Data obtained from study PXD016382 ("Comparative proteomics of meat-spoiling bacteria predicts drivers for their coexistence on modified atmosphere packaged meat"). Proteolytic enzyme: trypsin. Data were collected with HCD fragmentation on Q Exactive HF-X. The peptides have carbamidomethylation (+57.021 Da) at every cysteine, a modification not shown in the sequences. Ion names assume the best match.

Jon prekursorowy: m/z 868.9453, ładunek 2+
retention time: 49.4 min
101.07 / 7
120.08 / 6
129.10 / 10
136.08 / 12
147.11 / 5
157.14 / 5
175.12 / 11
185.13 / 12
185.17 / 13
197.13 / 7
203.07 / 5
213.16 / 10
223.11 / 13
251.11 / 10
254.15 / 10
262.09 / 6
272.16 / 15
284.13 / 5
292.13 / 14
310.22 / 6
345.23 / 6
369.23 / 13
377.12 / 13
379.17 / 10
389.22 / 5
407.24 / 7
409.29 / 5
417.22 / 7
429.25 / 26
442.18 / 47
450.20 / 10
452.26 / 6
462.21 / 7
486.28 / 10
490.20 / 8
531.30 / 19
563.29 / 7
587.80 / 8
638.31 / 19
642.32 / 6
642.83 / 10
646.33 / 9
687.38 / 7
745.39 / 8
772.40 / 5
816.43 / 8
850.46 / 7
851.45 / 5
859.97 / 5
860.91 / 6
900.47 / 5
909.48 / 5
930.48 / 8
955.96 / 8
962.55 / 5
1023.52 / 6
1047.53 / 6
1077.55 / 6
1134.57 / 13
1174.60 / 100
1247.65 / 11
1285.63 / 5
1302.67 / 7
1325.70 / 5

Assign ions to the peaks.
[(1174.60, "y11"), (531.30, "y5"), (272.16, "b3"), (292.13, "internal YQ"), (223.11, "internal SY-CO"), (185.13, "b2"), (136.08, "immonium Y"), (175.12, "y1"), (642.83, "y12-H2O++"), (379.17, "internal SYQ"), (251.11, "internal SY"), (450.20, "internal ASYQ"), (254.15, "b3-H2O"), (646.33, "y6"), (930.48, "y9"), (745.39, "y7"), (587.80, "y11++"), (816.43, "y8"), (563.29, "b5"), (417.22, "b4-H2O"), (1302.67, "y12"), (101.07, "immonium Q"), (1077.55, "y10"), (120.08, "immonium F"), (345.23, "y3"), (157.14, "a2"), (1285.63, "y12-NH3")]

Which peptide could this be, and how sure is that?
IASYQPFNAVDGEGIR - firm, 99%

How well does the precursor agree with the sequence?
The calculated m/z comes out at 868.9338, for an error of +13.3 ppm.

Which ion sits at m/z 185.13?
m/z 185.13 represents b2, namely the first 2 residues (IA), charge 1+.